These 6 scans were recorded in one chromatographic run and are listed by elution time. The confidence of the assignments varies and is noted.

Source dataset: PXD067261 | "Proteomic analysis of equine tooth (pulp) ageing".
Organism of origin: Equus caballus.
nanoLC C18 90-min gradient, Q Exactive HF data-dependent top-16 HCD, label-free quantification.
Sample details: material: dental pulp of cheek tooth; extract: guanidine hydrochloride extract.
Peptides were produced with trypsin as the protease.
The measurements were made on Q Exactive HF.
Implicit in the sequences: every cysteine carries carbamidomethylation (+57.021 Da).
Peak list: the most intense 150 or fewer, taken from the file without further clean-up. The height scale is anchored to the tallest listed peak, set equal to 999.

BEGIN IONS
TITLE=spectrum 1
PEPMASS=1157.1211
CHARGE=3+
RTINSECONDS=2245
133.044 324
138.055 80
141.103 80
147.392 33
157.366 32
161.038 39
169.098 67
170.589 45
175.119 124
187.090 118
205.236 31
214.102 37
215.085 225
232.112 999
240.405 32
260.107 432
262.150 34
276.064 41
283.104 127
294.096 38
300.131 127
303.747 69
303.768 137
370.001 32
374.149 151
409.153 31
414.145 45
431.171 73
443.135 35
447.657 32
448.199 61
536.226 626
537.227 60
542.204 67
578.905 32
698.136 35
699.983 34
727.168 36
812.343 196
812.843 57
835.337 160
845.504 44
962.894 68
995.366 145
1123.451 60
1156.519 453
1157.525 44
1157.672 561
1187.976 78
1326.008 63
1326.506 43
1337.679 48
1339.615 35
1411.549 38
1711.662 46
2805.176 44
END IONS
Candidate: CVNGQCVCDEGYTGEDCAQLRCPSDCNSR selected as M+2
Match confidence: 0.90
Theoretical neutral mass: 3466.3159 Da
Share of listed intensity explained: 57%
From protein: Tenascin (TNC, A0A3Q2HD92)
Protein positions: 418-446
Stretches of unproven order: C1-V2, Q5-D9, G11-T13, G14-D16, C17-R21, P23-D25, C26-N27
Peaks accounted for: y1 at 175.12; y2 at 262.15; y4 at 536.23; y7 at 835.34; y8 at 995.37; y13++ at 812.34; y16++ at 962.89; y19++ at 1123.45; y20++ at 1187.98; b2 at 260.11; b3 at 374.15; b4 at 431.17; b4-NH3 at 414.15; b5-NH3 at 542.20; a1 at 133.04; a2 at 232.11; CD internal at 276.06; NGQ internal at 300.13; y4 M+1 at 537.23; y13++ M+1 at 812.84

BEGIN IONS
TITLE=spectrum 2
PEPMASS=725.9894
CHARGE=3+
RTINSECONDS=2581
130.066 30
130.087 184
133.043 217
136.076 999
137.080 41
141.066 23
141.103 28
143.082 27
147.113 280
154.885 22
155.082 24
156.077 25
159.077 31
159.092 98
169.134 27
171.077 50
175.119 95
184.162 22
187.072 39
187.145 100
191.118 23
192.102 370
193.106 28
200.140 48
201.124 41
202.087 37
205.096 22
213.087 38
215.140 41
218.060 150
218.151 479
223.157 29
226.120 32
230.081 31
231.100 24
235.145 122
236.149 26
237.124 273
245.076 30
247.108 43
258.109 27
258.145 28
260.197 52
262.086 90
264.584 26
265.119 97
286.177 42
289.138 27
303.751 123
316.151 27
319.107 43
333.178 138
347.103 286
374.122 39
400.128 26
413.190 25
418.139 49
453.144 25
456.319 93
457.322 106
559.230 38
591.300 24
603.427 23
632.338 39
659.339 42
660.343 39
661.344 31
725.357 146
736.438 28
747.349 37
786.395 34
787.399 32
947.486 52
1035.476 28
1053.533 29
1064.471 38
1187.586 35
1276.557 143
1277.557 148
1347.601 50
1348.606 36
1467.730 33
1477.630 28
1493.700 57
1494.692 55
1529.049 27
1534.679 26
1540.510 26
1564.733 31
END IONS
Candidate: YTCGEAPDYDRSQWLDAK selected as M+1
Match confidence: 0.90
Theoretical neutral mass: 2173.9375 Da
Share of listed intensity explained: 56%
Stretches of unproven order: Y1-T2, C3-E5, P7-Q13, W14-L15
Peaks accounted for: y1 at 147.11; y2 at 218.15; y3 at 333.18; y5 at 632.34; y12 at 1493.70; y12++ at 747.35; y13 at 1564.73; b2 at 265.12; y1-NH3 at 130.09; y2-H2O at 200.14; y2-NH3 at 201.12; y3-NH3 at 316.15; b2-H2O at 247.11; a2 at 237.12; GE-CO internal at 159.08; GE internal at 187.07; PD internal at 213.09; CG internal at 218.06; GEA internal at 258.11; TC internal at 262.09; TCG internal at 319.11; CGE internal at 347.10; CGEA internal at 418.14; immonium C(cam) at 133.04; immonium Y at 136.08; immonium W at 159.09; immonium Y M+1 at 137.08; y12 M+1 at 1494.69

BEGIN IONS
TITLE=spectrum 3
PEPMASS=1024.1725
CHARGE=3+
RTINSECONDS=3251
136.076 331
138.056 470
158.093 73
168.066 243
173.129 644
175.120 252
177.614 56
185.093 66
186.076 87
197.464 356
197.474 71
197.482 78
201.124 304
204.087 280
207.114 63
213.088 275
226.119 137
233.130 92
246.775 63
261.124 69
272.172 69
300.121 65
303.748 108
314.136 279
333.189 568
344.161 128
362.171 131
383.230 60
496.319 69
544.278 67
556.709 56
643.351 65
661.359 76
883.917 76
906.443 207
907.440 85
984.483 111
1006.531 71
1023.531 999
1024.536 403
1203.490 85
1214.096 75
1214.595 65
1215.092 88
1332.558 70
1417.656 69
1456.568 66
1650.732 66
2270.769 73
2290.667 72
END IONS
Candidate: SLQPDTPYTVTVVPVYTEGDGGRTSDTGR selected as M+2
Match confidence: 0.60
Peaks accounted for: y1 at 175.12; y3 at 333.19; y9 at 906.44; y17++ at 883.92; y23++ at 1214.10; b2 at 201.12; y1-NH3 at 158.09; y16-NH3 at 1650.73; a2 at 173.13; PDT internal at 314.14; TPY-H2O internal at 344.16; TPY internal at 362.17; PYTVTV internal at 661.36; immonium Y at 136.08; y9 M+1 at 907.44; y23++ M+1 at 1214.60; y23++ M+2 at 1215.09

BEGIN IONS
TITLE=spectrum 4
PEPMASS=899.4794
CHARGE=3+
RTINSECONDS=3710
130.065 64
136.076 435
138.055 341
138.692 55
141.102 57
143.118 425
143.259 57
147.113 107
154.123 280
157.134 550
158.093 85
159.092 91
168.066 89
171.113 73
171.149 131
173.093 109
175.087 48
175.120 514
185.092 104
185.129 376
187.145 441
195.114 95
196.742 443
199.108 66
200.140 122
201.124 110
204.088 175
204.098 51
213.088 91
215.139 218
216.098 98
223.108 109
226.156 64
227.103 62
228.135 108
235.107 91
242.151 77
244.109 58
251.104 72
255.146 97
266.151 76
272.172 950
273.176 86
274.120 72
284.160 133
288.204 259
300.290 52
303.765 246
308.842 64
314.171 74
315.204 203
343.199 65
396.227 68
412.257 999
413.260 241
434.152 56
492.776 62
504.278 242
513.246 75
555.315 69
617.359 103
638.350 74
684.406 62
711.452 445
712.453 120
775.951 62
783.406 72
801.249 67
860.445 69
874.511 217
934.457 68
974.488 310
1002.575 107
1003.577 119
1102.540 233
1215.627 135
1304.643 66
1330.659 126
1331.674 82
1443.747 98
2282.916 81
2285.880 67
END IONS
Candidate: AVPKEISPDTTLLDLQNNEISELR selected as M+1
Match confidence: 0.90
Theoretical neutral mass: 2694.4076 Da
Share of listed intensity explained: 20%
From protein: Biglycan (BGN, O46403)
Protein positions: 87-110
Stretches of unproven order: A1-V2, P3-L12, N18-E19, S21-E22
Peaks accounted for: y1 at 175.12; y2 at 288.20; y4 at 504.28; y5 at 617.36; y7 at 860.45; y8 at 974.49; y9 at 1102.54; y10 at 1215.63; y11 at 1330.66; y12 at 1443.75; b2 at 171.11; y1-NH3 at 158.09; a2 at 143.12; PKEIS internal at 555.32

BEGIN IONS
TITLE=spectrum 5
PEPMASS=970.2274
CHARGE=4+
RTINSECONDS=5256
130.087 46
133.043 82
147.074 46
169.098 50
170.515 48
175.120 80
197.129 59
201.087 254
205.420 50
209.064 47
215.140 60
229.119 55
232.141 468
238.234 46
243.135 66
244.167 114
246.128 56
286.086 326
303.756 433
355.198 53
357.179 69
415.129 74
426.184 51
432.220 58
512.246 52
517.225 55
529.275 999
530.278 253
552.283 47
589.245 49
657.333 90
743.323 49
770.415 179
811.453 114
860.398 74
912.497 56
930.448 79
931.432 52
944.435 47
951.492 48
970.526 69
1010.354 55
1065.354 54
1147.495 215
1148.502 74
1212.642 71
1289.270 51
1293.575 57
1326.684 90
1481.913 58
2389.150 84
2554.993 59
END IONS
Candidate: ELLSRLEELENLVSSLREQCTTGAGCCLQPAEGR selected as M+2
Match confidence: 0.85
Theoretical neutral mass: 3874.8612 Da
Share of listed intensity explained: 56%
From protein: Tenascin (TNC, A0A3Q2HD92)
Protein positions: 121-154
Stretches of unproven order: E1-L2, L3-E10, L12-A24, G25-C26, A31-E32
Peaks accounted for: y1 at 175.12; y2 at 232.14; y4 at 432.22; y5 at 529.28; y6 at 657.33; y7 at 770.42; y8 at 930.45; y10 at 1147.50; b2 at 243.14; b10 at 1212.64; b11 at 1326.68; y5-NH3 at 512.25; a2 at 215.14; PA internal at 169.10; AE internal at 201.09; LEN internal at 357.18; immonium C(cam) at 133.04; y5 M+1 at 530.28; y10 M+1 at 1148.50

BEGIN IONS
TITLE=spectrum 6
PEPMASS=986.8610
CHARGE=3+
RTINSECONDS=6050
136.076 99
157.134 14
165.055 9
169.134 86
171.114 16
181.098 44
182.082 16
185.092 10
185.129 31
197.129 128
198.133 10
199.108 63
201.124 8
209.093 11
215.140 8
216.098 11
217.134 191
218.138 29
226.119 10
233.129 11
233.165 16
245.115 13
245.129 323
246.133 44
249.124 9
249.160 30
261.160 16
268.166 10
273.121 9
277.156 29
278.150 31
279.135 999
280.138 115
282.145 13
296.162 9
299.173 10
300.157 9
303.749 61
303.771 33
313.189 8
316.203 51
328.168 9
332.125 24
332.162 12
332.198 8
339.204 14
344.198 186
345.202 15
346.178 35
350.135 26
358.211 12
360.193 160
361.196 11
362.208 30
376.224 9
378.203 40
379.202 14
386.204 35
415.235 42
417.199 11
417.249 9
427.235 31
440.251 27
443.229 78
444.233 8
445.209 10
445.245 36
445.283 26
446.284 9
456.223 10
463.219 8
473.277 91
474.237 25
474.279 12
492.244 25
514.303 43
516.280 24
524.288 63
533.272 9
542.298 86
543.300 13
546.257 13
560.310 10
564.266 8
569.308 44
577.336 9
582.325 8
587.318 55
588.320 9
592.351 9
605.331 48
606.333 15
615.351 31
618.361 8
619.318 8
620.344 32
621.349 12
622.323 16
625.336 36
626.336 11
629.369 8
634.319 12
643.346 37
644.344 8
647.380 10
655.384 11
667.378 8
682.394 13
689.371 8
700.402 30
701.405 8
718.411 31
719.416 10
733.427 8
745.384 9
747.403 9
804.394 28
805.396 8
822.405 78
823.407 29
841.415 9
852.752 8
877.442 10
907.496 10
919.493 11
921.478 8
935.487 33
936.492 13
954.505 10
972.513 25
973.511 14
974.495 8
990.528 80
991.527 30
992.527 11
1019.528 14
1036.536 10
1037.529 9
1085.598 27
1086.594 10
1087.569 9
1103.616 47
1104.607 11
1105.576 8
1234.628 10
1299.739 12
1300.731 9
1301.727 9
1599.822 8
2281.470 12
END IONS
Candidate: LAATTFISQGIPVYLFSDITPTPFVPY
Match confidence: 0.90
Theoretical neutral mass: 2957.5466 Da
Share of listed intensity explained: 55%
Stretches of unproven order: L1-A2, A3-F6, S8-G10, P12-V13, Y14-I19, T20-T22, P23-F24
Peaks accounted for: y1 at 182.08; y2 at 279.14; y3 at 378.20; y5 at 622.32; y8 at 921.48; b2 at 185.13; b6 at 605.33; b7 at 718.41; b10 at 990.53; b11 at 1103.62; b13 at 1299.74; y3-H2O at 360.19; b4-H2O at 339.20; b5-H2O at 440.25; b6-H2O at 587.32; b7-H2O at 700.40; b10-H2O at 972.51; b11-H2O at 1085.60; a2 at 157.13; a6 at 577.34; GIP internal at 268.17; SQG internal at 273.12; PTP-H2O internal at 278.15; TPT-H2O internal at 282.15; PTP internal at 296.16; QGI internal at 299.17; TPT internal at 300.16; TPF-H2O internal at 328.17; FSD-H2O internal at 332.13; PFV internal at 344.20; TPF internal at 346.18; FSD internal at 350.14; TFI internal at 362.21; VYL internal at 376.22; ISQG internal at 386.20; SDIT internal at 417.20; PTPF internal at 443.23; TPFV internal at 445.25; LFSD internal at 463.22; IPVY internal at 473.28; PTPFV internal at 542.30; PVYLF internal at 620.34; immonium Y at 136.08; y2 M+1 at 280.14; PFV internal M+1 at 345.20; y3-H2O M+1 at 361.20; PTPF internal M+1 at 444.23; IPVY internal M+1 at 474.28; PTPFV internal M+1 at 543.30; b6-H2O M+1 at 588.32; b6 M+1 at 606.33; PVYLF internal M+1 at 621.35; b7-H2O M+1 at 701.41; b7 M+1 at 719.42; b10-H2O M+1 at 973.51; b10 M+1 at 991.53; b10 M+2 at 992.53; b11-H2O M+1 at 1086.59